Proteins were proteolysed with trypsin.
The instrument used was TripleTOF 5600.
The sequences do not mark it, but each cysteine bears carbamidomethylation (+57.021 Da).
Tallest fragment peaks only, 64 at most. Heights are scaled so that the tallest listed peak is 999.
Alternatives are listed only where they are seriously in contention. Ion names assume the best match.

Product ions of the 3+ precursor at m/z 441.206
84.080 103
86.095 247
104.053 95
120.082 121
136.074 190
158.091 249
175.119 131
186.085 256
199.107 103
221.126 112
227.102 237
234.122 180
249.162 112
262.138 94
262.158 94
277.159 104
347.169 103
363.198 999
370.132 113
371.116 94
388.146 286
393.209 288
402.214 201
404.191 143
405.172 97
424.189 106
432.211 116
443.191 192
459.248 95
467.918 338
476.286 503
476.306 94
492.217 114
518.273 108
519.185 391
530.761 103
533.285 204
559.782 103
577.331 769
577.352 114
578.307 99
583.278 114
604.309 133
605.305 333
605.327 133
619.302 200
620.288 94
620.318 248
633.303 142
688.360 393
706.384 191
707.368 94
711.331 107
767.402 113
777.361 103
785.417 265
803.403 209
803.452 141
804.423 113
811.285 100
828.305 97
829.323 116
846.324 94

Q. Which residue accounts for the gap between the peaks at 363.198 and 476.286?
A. A gap of 113.088 fits leucine or isoleucine (L/I), residue mass 113.084.

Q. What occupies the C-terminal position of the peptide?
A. Arginine, symbol R.

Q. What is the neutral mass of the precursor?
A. Neutral mass = 3 × (m/z − 1.00728) = 1320.596 Da.

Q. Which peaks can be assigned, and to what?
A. [(175.119, "y1"), (363.198, "y3"), (476.286, "y4"), (577.331, "y5"), (706.384, "y6"), (402.214, "y7²⁺"), (186.085, "b2"), (388.146, "b4"), (519.185, "b5"), (846.324, "b8"), (459.248, "y4-NH3"), (688.360, "y6-H2O"), (785.417, "y7-H2O"), (393.209, "y7-H2O²⁺"), (370.132, "b4-H2O"), (371.116, "b4-NH3"), (828.305, "b8-H2O"), (158.091, "a2"), (199.107, "int(PE-CO)"), (227.102, "int(PE)"), (86.095, "imm. L/I"), (104.053, "imm. M")]

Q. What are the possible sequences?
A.
1) NASDMPETITSR, 0.99

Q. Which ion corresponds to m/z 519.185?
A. m/z 519.185 represents b5, namely the first 5 residues (NASDM), charge 1+.

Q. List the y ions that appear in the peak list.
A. y1, y3, y4, y5, y6 and y7.